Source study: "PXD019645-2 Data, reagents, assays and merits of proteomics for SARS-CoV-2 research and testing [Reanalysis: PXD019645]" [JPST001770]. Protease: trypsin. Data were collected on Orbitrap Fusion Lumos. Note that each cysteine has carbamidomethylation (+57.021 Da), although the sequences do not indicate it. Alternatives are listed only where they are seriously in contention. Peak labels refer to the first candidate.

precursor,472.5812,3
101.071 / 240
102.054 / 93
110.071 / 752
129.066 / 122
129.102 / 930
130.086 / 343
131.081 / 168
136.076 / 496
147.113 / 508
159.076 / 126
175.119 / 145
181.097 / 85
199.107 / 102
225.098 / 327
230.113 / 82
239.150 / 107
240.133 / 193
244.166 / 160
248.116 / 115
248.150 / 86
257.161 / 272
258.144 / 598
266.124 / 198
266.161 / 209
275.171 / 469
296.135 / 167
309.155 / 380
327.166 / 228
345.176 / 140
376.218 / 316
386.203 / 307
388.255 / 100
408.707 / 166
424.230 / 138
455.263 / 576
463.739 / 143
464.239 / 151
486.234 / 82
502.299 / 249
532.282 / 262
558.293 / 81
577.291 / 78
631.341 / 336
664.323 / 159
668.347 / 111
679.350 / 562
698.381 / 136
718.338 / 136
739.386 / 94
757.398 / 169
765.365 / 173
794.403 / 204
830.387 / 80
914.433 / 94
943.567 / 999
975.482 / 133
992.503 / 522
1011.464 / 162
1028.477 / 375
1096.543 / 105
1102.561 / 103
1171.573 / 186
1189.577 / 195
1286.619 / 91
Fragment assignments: 147.113 y1 +K | 275.171 y2 +Q | 388.255 y3 +L | 502.299 y4 +N | 631.341 y5 +E | 794.403 y6 +Y | 992.503 y8 +PT | 159.076 b2 +AS | 296.135 b3 +H | 424.230 b4 +K | 914.433 b8 | 1028.477 b9 +N | 129.102 y1-H2O | 130.086 y1-NH3 | 257.161 y2-H2O | 258.144 y2-NH3 | 975.482 y8-NH3 | 131.081 a2 | 718.338 internal-PTYENL | 101.071 immonium Q | 102.054 immonium E | 110.071 immonium H | 136.076 immonium Y
Best match: ASHKPTYENLQK
Reliability: 99%
PTMs: none
Formula: C62H98N18O20
Mass error: +0.9 ppm
Matched intensity: 48%
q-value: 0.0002
Observed mass: 1414.722 Da
Order not fixed by the main ion series: A1-S2, P5-T6